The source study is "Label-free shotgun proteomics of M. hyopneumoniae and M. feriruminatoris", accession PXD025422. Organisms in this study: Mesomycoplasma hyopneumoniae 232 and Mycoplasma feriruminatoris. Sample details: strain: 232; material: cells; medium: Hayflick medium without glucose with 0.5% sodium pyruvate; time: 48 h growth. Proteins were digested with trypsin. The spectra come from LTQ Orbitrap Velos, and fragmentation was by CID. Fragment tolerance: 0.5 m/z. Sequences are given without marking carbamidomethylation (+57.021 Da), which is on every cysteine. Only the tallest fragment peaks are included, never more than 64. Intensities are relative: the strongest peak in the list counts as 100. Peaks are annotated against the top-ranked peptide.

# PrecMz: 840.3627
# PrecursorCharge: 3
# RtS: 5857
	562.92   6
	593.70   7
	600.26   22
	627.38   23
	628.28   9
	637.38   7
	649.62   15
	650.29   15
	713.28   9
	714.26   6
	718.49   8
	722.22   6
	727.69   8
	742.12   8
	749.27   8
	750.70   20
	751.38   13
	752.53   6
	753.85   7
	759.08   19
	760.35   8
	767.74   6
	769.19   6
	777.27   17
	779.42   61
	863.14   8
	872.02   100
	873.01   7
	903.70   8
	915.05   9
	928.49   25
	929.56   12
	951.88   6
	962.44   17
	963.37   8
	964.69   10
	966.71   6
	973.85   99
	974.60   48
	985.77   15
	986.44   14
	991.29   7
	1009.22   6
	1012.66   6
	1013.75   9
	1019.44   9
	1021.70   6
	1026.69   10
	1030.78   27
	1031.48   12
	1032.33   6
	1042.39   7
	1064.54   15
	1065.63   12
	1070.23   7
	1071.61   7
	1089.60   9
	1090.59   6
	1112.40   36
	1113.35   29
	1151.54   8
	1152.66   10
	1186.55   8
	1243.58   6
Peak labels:
600.26	y4
713.28	y5 +I
1089.60	y8 +CSE
1186.55	y9 +P
1243.58	y10 +G
750.70	y12^2 +PC
779.42	y13^2 +G
872.02	y15^2 +GQ
928.49	y16^2 +L
985.77	y17^2 +D
1152.66	y19^2 +FW
777.27	b6
962.44	b8 +GQ
1019.44	b9 +G
760.35	b6-NH3
963.37	b8 13C
1090.59	y8 13C
Assignment: TNFWDLGQGPCGPCSEIYFDR
Conf.: almost certain
Molecular formula: C111H155N29O35S2; Calculated monoisotopic mass: 2518.0682 Da; Precursor error: -0.8 ppm; Bond coverage: 11 of 20